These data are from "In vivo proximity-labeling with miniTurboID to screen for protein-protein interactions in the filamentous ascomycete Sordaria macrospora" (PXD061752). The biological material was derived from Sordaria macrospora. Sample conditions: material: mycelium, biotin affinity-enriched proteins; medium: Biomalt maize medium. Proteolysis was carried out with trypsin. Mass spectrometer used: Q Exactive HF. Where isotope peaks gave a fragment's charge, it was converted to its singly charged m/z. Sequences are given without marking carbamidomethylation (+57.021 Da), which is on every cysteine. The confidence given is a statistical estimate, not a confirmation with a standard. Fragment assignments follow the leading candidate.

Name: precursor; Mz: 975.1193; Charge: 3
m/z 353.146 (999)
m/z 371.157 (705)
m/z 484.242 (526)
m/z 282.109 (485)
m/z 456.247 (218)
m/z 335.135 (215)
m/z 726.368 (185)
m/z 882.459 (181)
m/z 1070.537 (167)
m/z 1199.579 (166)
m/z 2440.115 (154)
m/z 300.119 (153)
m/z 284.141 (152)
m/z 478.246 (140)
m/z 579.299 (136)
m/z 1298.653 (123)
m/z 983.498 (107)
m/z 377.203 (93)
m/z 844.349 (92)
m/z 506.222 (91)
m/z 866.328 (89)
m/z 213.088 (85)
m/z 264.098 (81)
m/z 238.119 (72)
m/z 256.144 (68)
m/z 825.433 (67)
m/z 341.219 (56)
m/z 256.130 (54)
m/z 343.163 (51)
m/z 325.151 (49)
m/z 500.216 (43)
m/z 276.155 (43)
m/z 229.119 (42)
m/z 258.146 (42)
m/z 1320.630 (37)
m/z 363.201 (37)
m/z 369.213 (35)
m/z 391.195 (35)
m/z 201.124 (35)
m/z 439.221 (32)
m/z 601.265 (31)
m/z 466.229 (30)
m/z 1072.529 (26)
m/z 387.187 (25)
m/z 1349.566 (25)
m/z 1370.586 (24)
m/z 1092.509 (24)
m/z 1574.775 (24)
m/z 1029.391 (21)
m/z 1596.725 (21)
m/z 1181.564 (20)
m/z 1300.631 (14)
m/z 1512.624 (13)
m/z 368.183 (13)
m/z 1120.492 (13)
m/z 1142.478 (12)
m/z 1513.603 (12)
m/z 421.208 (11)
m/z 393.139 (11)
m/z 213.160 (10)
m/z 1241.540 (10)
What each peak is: [(276.155, "y2"), (377.203, "y3"), (478.246, "y4"), (579.299, "y5"), (726.368, "y6"), (825.433, "y7"), (882.459, "y8"), (983.498, "y9"), (1070.537, "y10"), (1199.579, "y11"), (1298.653, "y12"), (2440.115, "y22"), (213.088, "b2"), (300.119, "b3"), (371.157, "b4"), (484.242, "b5"), (1349.566, "b13"), (1512.624, "b14"), (258.146, "y2-H2O"), (1181.564, "y11-H2O"), (282.109, "b3-H2O"), (353.146, "b4-H2O"), (466.229, "b5-H2O"), (343.163, "a4"), (456.247, "a5"), (201.124, "internal VE-CO"), (213.160, "internal IV"), (229.119, "internal VE"), (238.119, "internal PSA-H2O"), (256.130, "internal PSA"), (256.144, "internal PW-CO"), (284.141, "internal PW"), (369.213, "internal PSAI")]
Proposed sequence: DPSAIPWSETGADYIVESTGVFTTTEK with a sodium ion in place of a proton (+21.982 Da); the site is not settled
How sure: 90%
Observed mass: 2922.336 Da